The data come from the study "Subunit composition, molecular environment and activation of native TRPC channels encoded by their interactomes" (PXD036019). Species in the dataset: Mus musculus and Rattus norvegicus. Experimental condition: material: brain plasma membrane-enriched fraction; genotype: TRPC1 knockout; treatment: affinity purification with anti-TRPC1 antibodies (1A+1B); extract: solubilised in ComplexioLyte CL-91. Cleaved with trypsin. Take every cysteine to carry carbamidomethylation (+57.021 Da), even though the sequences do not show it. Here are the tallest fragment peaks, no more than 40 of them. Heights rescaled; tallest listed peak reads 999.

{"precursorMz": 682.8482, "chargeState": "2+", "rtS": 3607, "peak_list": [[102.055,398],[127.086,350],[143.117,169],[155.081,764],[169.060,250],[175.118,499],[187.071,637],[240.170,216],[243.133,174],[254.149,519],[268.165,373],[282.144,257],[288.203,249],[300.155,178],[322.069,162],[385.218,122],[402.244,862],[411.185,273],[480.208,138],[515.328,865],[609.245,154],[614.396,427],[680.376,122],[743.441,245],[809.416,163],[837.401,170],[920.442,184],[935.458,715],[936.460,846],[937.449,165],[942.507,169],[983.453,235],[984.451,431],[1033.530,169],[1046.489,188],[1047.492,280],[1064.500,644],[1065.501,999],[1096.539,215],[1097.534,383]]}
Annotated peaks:
y(1)	175.118
y(6)	837.401
y(7)	984.451
y(8)	1097.534
b(2)	155.081
b(3)	268.165
y(7)-CH4SO	920.442
y(8)-CH4SO	1033.530
a(2)	127.086
a(3)	240.170
imm. E	102.055
Proposed peptides:
1. GPILM(+15.99)ELQT(+27.99)YR	moderate
Observed mass: 1363.682 Da